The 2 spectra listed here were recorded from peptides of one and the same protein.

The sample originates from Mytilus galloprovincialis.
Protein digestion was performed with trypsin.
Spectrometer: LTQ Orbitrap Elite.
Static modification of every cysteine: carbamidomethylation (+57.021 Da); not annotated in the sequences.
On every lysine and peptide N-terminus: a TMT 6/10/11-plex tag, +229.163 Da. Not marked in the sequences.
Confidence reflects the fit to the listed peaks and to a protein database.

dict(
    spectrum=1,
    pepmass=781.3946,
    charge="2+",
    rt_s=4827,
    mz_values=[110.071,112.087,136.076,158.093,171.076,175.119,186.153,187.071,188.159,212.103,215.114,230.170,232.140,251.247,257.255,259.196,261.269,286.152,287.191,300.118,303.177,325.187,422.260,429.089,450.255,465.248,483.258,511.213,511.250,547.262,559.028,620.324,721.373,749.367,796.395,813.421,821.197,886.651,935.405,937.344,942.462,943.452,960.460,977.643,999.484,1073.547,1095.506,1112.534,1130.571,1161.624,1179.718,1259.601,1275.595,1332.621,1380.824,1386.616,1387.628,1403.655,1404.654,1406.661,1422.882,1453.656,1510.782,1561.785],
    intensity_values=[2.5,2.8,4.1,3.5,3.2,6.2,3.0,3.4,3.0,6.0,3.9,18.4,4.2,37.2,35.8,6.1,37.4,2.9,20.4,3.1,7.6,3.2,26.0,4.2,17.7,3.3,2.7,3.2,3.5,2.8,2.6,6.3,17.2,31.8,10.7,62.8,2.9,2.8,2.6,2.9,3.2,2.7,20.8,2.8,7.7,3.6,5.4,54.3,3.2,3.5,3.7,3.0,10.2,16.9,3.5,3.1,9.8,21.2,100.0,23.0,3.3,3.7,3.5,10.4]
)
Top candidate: GYP[Oxidation]GEPGGLGEAGR (strong)
Matched peaks: 175.119 -> y1; 232.140 -> y2; 303.177 -> y3; 813.421 -> y9; 942.462 -> y10; 999.484 -> y11; 1112.534 -> y12; 1275.595 -> y13; 287.191 -> b1; 450.255 -> b2; 620.324 -> b4; 749.367 -> b5; 960.460 -> b8; 1073.547 -> b9; 1130.571 -> b10; 1259.601 -> b11; 158.093 -> y1-NH3; 215.114 -> y2-NH3; 286.152 -> y3-NH3; 796.395 -> y9-NH3; 1095.506 -> y12-NH3; 259.196 -> a1; 422.260 -> a2; 721.373 -> a5; 1561.785 -> precursor; 171.076 -> int P[Oxidation]G; 187.071 -> int GE; 212.103 -> int PGG; 300.118 -> int P[Oxidation]GE; 325.187 -> int PGGL; 511.213 -> int P[Oxidation]GEPGG; 511.250 -> int PGGLGE; 112.087 -> immonium R-NH3; 136.076 -> immonium Y; 230.170 -> whole tag

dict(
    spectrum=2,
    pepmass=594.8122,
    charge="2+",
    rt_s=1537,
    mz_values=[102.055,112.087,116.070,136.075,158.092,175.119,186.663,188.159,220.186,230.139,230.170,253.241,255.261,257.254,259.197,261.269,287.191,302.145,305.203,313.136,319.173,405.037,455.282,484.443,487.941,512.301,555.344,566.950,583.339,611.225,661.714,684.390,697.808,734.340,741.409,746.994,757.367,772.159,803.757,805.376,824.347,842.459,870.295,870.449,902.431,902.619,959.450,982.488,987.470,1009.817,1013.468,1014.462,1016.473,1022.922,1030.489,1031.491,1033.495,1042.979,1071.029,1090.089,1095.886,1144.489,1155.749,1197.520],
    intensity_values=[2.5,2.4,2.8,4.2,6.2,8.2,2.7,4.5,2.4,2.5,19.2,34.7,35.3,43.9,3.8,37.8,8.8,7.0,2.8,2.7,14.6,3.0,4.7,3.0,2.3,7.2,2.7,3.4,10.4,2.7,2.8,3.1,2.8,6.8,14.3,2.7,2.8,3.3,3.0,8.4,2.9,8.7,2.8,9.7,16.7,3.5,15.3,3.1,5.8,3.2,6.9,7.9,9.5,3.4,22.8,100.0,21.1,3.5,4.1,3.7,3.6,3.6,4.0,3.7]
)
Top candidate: GPAGATGESGR (very strong)
Matched peaks: 175.119 -> y1; 319.173 -> y3; 734.340 -> y8; 805.376 -> y9; 902.431 -> y10; 287.191 -> b1; 455.282 -> b3; 512.301 -> b4; 583.339 -> b5; 684.390 -> b6; 741.409 -> b7; 870.449 -> b8; 158.092 -> y1-NH3; 302.145 -> y3-NH3; 259.197 -> a1; 555.344 -> a5; 842.459 -> a8; 102.055 -> immonium E; 112.087 -> immonium R-NH3; 230.170 -> whole tag

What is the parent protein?
Collagen, type I, alpha (MGAL_10B045976, A0A8B6F890).

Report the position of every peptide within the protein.
GYPGEPGGLGEAGR (254-267), GPAGATGESGR (503-513).

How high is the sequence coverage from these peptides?
Coverage: 25 of 856 residues, 3%.